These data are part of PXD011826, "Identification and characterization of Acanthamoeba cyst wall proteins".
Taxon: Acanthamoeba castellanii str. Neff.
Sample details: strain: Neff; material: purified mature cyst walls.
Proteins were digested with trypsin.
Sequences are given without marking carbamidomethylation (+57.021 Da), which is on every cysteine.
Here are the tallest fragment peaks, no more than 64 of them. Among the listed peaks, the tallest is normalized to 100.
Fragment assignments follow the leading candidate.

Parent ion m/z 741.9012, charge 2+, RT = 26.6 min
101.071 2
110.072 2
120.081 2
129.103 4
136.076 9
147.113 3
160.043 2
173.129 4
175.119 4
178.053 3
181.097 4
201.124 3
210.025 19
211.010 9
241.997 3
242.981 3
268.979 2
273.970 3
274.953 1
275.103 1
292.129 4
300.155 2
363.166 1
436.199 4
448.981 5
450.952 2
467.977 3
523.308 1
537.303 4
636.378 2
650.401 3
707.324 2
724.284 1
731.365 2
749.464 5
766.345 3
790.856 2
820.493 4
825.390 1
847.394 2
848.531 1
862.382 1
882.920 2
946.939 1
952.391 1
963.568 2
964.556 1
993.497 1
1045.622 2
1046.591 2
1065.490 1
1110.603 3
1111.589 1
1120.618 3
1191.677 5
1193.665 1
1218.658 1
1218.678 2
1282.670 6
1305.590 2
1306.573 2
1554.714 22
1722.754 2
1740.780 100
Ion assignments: imm Y (136.08), y_12+ (1191.68), y_1-H2O+ (129.10), y_5+ (537.30), y_8+ (820.49), b_2+ (292.13), y_1+ (147.11), imm Q (101.07), y_6+ (636.38), b_2-NH3+ (275.10), b_3+ (363.17)
Possible sequences: {"YQASNVALVGYGIK": "90%"}
Modified residues: none; Error: +0.0 ppm; Intensity explained: 13%; Bond coverage: 6 of 13; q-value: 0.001; Organism: Acanthamoeba castellanii; Measured neutral mass: 1481.788 Da